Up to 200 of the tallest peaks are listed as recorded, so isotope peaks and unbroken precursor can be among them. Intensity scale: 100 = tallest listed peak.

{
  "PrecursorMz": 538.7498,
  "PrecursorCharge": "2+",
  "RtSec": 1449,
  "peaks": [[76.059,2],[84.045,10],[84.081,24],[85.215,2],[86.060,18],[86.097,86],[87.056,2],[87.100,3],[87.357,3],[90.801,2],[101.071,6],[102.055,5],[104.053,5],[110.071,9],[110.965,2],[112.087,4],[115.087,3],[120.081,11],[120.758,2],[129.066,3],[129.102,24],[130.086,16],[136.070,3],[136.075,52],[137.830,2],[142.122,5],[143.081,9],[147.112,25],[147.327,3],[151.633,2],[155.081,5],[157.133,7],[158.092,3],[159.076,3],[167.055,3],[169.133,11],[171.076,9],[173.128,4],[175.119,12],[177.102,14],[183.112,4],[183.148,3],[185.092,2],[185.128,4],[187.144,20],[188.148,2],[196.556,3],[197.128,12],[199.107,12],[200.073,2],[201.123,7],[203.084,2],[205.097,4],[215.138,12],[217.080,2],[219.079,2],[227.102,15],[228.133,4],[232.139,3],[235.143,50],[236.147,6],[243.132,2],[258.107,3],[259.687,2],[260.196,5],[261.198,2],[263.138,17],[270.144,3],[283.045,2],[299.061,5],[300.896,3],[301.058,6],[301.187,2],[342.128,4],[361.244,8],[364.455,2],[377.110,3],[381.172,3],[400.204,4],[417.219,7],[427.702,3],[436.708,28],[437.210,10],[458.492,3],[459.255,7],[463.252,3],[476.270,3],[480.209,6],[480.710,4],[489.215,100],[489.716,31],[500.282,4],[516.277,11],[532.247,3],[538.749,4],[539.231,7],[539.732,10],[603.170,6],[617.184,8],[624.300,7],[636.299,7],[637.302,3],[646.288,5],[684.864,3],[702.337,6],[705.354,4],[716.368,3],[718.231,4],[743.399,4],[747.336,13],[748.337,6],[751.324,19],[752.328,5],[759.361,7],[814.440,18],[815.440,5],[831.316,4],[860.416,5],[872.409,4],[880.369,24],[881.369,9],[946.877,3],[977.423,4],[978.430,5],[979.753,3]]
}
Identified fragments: y1 +K at 147.11; y2 +L at 260.20; y3 +T at 361.24; y4 +D at 476.27; y5 +C[Carbamidomethyl] at 636.30; y6 +D at 751.32; y7 +E at 880.37; y8 +P at 977.42; y8^2 at 489.22; b2 +VP at 197.13; y1-H2O at 129.10; y1-NH3 at 130.09; y8-H2O^2 at 480.21; a2 at 169.13; parent^2 at 538.75; internal-PED at 342.13; internal-C[Carbamidomethyl]DT at 377.11; internal-PEDC[Carbamidomethyl]D at 617.18; internal-PEDC[Carbamidomethyl]DT at 718.23; E-H2O immonium at 84.05; K-NH3 immonium at 84.08; L/I immonium at 86.10; E immonium at 102.06; L/I immonium isotope at 87.10; y2 isotope at 261.20; y8-H2O^2 isotope at 480.71; y8^2 isotope at 489.72; y5 isotope at 637.30; y6 isotope at 752.33; y7 isotope at 881.37; y8 isotope at 978.43
What it could be:
1. VPEDC[Carbamidomethyl]DTLK (99%)
Mods: carbamidomethylation on C5 | Chemical formula: C44H73N11O18S | Monoisotopic mass: 1075.4856 Da | Matched intensity: 43% | Source protein: Saxitoxin and tetrodotoxin-binding protein 1-like (LOC115577674, A0A671UWA6) | Protein's organism: Sparus aurata | Specificity: one end was not made by the enzyme | Order taken from the database: none

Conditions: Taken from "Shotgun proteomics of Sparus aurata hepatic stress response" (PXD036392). Species sampled: Sparus aurata. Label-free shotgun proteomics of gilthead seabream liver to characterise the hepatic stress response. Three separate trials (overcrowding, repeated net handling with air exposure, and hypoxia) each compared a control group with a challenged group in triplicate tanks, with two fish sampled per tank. Cleaved with trypsin. Which instrument? Q Exactive.